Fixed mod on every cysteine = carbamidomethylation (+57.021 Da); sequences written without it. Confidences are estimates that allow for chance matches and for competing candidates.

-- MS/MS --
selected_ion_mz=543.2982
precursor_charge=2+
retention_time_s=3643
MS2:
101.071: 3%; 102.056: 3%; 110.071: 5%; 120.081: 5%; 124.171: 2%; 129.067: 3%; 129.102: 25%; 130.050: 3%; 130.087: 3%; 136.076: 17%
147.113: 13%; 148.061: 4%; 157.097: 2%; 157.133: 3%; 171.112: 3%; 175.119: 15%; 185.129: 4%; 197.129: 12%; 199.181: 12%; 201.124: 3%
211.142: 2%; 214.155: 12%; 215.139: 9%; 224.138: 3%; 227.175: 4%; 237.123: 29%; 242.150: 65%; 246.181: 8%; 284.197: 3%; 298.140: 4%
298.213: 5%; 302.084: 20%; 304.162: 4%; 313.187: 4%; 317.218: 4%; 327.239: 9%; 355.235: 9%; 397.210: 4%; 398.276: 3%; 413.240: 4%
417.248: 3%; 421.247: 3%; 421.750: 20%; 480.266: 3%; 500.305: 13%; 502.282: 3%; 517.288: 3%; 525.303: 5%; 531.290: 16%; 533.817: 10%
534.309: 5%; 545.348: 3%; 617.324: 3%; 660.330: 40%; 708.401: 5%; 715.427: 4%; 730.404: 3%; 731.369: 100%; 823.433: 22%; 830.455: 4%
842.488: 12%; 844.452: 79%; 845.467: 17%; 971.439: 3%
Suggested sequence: AGILAENIER
Assignment confidence: 0.99
Other candidates: none in contention
PTMs: none; Monoisotopic mass: 1084.5877 Da; Error: -5.4 ppm; Explained intensity: 55%; Bond coverage: 8 of 9; Protein: RNA methyltransferase (BSQ49_04770, A0A3S6QNN4); Residues: 133-142; Precursor neutral mass: 1084.582 Da
Explained peaks: 175.12 y1; 304.16 y2; 417.25 y3; 531.29 y4; 660.33 y5; 731.37 y6; 844.45 y7; 129.07 b2; 242.15 b3; 355.24 b4; 224.14 b3-H2O; 101.07 a2; 214.16 a3; 327.24 a4; 157.13 int LA-CO; 171.11 int GI; 185.13 int LA; 199.18 int IL-CO; 227.18 int IL; 284.20 int GIL; 298.21 int ILA; 102.06 E immonium

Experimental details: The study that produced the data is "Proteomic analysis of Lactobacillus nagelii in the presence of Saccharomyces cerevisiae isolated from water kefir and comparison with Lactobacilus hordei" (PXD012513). Sample conditions: organism: Liquorilactobacillus hordei; strain: TMW 1.1822; material: whole culture cells; treatment: none (single culture); time: 10 hour; medium: water kefir medium. The proteins were cleaved with trypsin. Acquired on Q Exactive HF with HCD.